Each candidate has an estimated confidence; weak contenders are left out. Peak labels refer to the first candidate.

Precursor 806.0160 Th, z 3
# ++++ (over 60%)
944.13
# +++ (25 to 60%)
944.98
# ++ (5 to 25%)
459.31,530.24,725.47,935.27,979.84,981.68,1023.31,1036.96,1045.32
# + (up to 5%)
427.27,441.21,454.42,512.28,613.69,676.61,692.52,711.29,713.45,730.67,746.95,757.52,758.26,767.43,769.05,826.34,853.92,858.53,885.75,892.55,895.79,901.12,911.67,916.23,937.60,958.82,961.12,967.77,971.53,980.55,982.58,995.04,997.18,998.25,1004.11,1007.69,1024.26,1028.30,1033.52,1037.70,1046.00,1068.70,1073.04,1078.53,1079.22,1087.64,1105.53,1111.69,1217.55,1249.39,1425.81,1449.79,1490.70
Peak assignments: 441.21 b4-H2O+, 454.42 y4+, 459.31 b4+, 512.28 b5-H2O+, 530.24 b5+, 713.45 y6-NH3+, 725.47 y13++, 858.53 y8+, 935.27 y17-H2O++, 944.13 y17++, 981.68 b18++, 1087.64 y10-H2O+, 1105.53 y10+, 1449.79 y13+
Candidate: [Formyl]-MLADAPPQDPSC[Carbamidomethyl]C[Carbamidomethyl]SGALYYGSK, probability 80%
Observed mass: 2415.026 Da

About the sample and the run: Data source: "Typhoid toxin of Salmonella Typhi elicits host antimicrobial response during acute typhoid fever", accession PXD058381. The sample was sourced from Homo sapiens. Conditions of this sample: material: blood plasma, immunodepleted of 14 abundant proteins. Proteolysis was carried out with trypsin. Which instrument and fragmentation? LTQ Orbitrap Elite and CID. Low-resolution MS/MS; allow 0.5 m/z on fragment masses.